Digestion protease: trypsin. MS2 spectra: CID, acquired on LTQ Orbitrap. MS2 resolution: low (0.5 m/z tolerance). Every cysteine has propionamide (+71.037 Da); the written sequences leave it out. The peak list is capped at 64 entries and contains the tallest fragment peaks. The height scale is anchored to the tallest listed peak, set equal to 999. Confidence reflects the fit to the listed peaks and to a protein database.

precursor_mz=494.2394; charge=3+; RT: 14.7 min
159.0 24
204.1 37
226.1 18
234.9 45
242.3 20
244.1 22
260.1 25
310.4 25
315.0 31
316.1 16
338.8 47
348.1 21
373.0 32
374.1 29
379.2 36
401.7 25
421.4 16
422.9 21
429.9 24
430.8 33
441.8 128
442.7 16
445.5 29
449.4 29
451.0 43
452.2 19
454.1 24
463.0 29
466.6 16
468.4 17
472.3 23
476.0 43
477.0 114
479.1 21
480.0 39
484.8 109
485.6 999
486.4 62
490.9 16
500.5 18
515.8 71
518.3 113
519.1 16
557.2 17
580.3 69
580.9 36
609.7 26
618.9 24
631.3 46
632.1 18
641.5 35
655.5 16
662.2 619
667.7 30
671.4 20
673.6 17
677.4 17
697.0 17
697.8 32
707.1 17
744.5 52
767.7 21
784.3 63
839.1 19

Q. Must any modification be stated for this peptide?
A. Negative.

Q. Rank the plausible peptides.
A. SAYEGGAAPKEAMAK (almost certain, 99%)

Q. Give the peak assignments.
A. y(11)^2+ = 515.8 | y(12)^2+ +E = 580.3 | y(13)^2+ +Y = 662.2 | y(13)^3+ = 441.8 | b(2) +SA = 159.0

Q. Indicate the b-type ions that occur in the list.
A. b2.

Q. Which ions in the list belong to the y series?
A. y11, y12 and y13.

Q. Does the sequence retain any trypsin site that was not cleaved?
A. 1 skipped, after K10.